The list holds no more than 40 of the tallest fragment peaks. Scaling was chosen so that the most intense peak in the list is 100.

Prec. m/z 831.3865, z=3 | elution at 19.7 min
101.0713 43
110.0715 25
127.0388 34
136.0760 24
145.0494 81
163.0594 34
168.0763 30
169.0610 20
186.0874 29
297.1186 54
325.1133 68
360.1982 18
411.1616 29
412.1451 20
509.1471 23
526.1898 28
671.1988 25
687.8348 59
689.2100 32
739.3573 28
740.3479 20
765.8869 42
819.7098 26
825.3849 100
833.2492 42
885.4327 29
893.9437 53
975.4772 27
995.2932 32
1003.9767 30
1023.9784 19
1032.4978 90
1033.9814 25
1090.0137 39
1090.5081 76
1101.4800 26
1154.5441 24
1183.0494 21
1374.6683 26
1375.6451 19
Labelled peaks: 101.07 -> a(1)+, 110.07 -> imm(H), 136.08 -> imm(Y), 168.08 -> b(2)-H2O+, 169.06 -> b(2)-NH3+, 186.09 -> b(2)+, 297.12 -> b(3)-NH3+, 360.20 -> y(3)+, 411.16 -> b(4)-H2O+, 412.15 -> b(4)-NH3+, 526.19 -> b(6)-NH3+, 687.83 -> y(13)++, 739.36 -> y(7)+, 740.35 -> b(14)-H2O++, 765.89 -> y(14)++, 825.38 -> precursor-H2O+++, 885.43 -> y(16)-NH3++, 893.94 -> y(16)++, 975.48 -> y(17)++, 1003.98 -> y(18)++, 1023.98 -> y(19)-NH3++, 1032.50 -> y(19)++, 1090.01 -> y(20)++, 1090.51 -> y(20)++ 13C, 1101.48 -> b(10)-NH3+, 1374.67 -> y(13)+
Proposed peptides:
  QGQDGGYQQRPPGQQQGGHQQGR (prob. 90%)
Modifications: none | Formula: C100H154N40O36 | Theoretical neutral mass: 2491.1449 Da | Error: -2.9 ppm | Matched intensity: 67% | Bonds covered: 10 of 22 | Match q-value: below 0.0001 | Precursor neutral mass: 2491.138 Da

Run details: The sample analysed here came from Drosophila melanogaster. The digest was prepared with trypsin. These are HCD spectra acquired on Q Exactive.